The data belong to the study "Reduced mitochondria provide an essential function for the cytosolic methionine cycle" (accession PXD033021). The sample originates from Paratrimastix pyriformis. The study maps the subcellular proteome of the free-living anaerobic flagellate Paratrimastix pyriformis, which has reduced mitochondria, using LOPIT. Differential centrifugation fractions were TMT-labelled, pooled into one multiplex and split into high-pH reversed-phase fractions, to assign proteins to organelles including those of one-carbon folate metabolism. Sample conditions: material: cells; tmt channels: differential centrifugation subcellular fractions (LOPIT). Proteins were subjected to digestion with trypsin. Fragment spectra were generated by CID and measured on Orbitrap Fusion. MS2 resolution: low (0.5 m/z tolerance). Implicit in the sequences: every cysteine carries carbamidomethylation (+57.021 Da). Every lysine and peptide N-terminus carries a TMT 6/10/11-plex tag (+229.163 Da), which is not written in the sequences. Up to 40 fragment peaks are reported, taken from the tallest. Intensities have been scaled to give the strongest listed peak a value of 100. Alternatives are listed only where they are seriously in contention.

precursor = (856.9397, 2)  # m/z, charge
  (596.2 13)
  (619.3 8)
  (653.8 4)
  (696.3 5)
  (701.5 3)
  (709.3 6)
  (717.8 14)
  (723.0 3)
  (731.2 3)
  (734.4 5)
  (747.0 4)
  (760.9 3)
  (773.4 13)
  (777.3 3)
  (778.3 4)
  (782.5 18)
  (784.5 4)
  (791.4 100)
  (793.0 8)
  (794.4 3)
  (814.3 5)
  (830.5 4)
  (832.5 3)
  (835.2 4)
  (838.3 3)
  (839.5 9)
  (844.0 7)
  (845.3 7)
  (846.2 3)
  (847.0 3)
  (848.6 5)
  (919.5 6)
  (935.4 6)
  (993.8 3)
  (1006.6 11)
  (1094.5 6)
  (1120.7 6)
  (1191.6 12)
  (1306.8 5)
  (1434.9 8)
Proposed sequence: IYIDSNANADQFL, probability 99%
Modifications: only the fixed ones | Monoisotopic mass: 1711.8620 Da | Error: +1.7 ppm | Intensity explained: 21% | Backbone bonds with an ion: 8 of 12 | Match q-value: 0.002 | Species: Paratrimastix pyriformis | Cleavage: one end was not made by the enzyme | Stretches of unproven order: I1-I3, S5-N6, F12-L13
Ion assignments: 1191.6 b_9, 1006.6 b_7, 619.3 b_3, 1434.9 b_11, 1094.5 y_10, 1120.7 b_8, 935.4 b_6, 734.4 b_4, 1306.8 b_10, 778.3 y_7